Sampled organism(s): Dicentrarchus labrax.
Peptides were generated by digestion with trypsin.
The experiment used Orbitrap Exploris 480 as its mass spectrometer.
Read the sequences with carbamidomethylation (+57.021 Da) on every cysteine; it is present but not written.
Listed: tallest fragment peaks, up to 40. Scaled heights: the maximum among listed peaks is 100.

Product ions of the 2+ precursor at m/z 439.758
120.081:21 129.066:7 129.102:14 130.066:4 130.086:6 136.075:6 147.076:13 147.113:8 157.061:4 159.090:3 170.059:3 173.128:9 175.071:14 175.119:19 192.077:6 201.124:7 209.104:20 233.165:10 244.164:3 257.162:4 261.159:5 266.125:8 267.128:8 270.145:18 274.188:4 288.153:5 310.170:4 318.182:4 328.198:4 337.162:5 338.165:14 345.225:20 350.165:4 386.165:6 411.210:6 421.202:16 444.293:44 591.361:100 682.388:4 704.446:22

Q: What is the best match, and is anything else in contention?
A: SSIFVAVR (0.99)

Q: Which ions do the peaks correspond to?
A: y1 at 175.119 | y2 at 274.188 | y3 at 345.225 | y4 at 444.293 | y5 at 591.361 | y6 at 704.446 | b2 at 175.071 | b3 at 288.153 | y2-NH3 at 257.162 | y3-NH3 at 328.198 | b2-H2O at 157.061 | b3-H2O at 270.145 | a2 at 147.076 | internal SI-CO at 173.128 | internal SI at 201.124 | internal IF-CO at 233.165 | internal IF at 261.159 | internal FVA at 318.182 | imm(F) at 120.081

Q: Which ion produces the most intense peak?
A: m/z 591.361 represents y5, namely the last 5 residues (FVAVR), charge 1+.